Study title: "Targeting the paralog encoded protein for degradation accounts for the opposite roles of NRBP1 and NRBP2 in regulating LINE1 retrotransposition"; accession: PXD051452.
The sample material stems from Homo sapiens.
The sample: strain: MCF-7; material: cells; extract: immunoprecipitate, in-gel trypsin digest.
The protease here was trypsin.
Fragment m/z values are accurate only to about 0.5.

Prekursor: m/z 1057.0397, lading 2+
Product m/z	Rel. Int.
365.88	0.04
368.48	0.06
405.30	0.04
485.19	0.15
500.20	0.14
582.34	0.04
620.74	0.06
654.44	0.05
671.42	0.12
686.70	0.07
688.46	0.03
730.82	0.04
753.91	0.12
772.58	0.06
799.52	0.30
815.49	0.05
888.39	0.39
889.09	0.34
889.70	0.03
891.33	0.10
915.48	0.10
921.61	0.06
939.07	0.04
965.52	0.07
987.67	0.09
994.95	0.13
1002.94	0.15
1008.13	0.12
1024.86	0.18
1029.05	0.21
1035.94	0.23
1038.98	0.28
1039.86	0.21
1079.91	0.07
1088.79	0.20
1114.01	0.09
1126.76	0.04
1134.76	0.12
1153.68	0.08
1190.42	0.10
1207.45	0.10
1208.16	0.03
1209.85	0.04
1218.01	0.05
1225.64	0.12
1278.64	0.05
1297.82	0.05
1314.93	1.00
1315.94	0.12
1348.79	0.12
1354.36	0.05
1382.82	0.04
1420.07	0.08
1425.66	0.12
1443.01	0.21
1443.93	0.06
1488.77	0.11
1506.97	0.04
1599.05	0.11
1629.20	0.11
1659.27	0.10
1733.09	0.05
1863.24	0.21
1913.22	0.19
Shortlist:
1. [Delta:H(2)C(2)]-HSYAGEQPETVPYLLLNR (85%)
2. another sequence or form (15%)
Modified residues: an acetaldehyde adduct on the N-terminus
Matched intensity: 43%
Cleavages seen: 9 of 17
From protein: Protein FAM83B (FAM83B, Q5T0W9)
Order not shown by the fragments: H1-S2, Y3-A4, G5-E6, P12-L14, L15-R18
Assigned peaks: y7 (888.39) | y8 (987.67) | y9 (1088.79) | y10 (1218.01) | y11 (1314.93) | y12 (1443.01) | y14 (1629.20) | y16 (1863.24) | b4 (485.19) | b6 (671.42) | b7 (799.52) | b10 (1126.76) | b11 (1225.64) | b14 (1599.05) | y11-NH3 (1297.82) | b6-NH3 (654.44) | y11 M+1 (1315.94) | y12 M+1 (1443.93)